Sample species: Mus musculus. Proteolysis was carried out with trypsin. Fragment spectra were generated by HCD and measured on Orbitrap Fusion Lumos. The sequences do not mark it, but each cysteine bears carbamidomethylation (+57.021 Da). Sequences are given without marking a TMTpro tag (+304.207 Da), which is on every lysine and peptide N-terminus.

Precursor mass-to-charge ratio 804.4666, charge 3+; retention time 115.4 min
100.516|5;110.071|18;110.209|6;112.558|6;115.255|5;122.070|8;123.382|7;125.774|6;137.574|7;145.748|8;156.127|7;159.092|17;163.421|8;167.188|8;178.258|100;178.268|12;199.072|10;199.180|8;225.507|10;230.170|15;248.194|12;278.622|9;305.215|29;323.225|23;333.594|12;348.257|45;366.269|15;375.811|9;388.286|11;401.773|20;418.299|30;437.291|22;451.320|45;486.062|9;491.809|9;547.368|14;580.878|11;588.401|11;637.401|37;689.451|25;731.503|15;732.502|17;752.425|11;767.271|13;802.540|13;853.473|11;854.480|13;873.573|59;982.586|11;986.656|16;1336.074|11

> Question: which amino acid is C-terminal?
Lysine, i.e. K.

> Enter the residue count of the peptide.
Number of residues: 16.

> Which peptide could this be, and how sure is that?
- ILGTLALIDQSETDWK [99%]

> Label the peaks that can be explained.
159.092 = immonium W; 305.215 = tag ion; 418.299 = b1; 451.320 = y1; 588.401 = b3; 637.401 = y2; 689.451 = b4; 752.425 = y3; 802.540 = b5; 853.473 = y4; 873.573 = b6; 986.656 = b7

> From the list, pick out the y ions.
y1, y2, y3 and y4.

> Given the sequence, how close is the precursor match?
Theoretical m/z = 804.4608, thus error = +7.3 ppm.

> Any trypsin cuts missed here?
None.

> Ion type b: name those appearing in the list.
b1, b3, b4, b5, b6 and b7.